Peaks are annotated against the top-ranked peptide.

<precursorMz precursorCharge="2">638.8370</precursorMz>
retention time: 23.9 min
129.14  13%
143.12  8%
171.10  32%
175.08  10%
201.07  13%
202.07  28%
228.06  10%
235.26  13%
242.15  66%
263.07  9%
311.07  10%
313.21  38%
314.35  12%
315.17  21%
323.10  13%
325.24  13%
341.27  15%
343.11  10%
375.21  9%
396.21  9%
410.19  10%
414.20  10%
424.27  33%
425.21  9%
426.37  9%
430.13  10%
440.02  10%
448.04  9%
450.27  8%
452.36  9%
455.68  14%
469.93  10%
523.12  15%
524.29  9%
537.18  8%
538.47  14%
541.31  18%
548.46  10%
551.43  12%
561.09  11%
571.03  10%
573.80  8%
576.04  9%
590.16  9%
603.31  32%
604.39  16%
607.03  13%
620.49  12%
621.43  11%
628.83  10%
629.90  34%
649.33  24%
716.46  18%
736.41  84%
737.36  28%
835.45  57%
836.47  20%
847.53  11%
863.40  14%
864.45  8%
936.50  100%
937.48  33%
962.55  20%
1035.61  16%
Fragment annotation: y9 (936.50), y7 (736.41), b3 (242.15), y8 (835.45), a4 (313.21), p-H2O 2+ (629.90), y9 M+1 (937.48), b5-H2O (424.27), b2 (171.10), y7 M+1 (737.36), y6 (649.33), y8 M+1 (836.47), b6 (541.31), y10 (1035.61), b4 (341.27), y6 2+ (325.24), y1 (175.08), b5-H2O M+1 (425.21), a2 (143.12)
Hits:
1) LGAVTVSTNMAGR (99%)
Modifications: none
Monoisotopic mass: 1275.6605 Da
Source protein: Protein translocase subunit SecA (secA, B8I4V4)
Residues whose order the peaks leave open: L1-G2, T8-G12

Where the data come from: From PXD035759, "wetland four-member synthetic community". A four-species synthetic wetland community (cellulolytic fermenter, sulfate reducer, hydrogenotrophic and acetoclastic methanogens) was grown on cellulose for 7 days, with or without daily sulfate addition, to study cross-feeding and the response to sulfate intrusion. Conditions of this sample: organism: Ruminiclostridium cellulolyticum + Desulfovibrio vulgaris + Methanospirillum hungatei + Methanosaeta concilii; strain: H10 + Hildenborough + JF-1 + GP6; material: cells (quad-culture cell pellet); medium: modified VM medium with 10 g/L cellulose. Proteins were cut into peptides with trypsin. Acquisition: HCD on LTQ Orbitrap Elite. Fragments were measured at unit resolution, so match them within 0.5 m/z.